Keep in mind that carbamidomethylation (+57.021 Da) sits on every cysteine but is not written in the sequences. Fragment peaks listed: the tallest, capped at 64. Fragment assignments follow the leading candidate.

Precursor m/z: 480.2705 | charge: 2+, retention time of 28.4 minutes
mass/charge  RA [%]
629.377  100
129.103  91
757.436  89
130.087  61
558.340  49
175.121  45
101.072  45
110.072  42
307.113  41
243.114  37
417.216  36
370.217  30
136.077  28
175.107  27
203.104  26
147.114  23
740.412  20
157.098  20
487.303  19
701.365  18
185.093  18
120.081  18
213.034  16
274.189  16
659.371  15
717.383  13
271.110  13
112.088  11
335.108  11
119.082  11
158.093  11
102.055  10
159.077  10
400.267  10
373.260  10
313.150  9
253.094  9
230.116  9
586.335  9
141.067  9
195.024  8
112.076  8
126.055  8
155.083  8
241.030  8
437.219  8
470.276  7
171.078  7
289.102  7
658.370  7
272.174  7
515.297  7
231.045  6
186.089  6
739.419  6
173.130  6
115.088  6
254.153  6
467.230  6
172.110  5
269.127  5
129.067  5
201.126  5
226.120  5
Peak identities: {"175.12": "y1", "274.19": "y2", "373.26": "y3", "487.30": "y4", "558.34": "y5", "629.38": "y6", "757.44": "y7", "203.10": "b2", "158.09": "y1-NH3", "470.28": "y4-NH3", "740.41": "y7-NH3", "185.09": "b2-H2O", "313.15": "b3-H2O", "175.11": "a2", "101.07": "immonium Q", "112.09": "immonium R-NH3"}
Call: TTQAANVVR (confidence 0.99)
PTMs: none | Monoisotopic mass: 958.5196 Da | Explained intensity: 41% | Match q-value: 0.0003 | Neutral mass: 958.526 Da | Residues the ladder does not order: none

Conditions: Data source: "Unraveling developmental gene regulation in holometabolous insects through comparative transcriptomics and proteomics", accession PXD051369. Sample from Bombyx mori. Conditions of this sample: material: whole animal; time: egg, freshly laid (white); stage: egg. Enzyme used for proteolysis: trypsin. The fragmentation method was HCD, and the measurements were made on Orbitrap Exploris 480.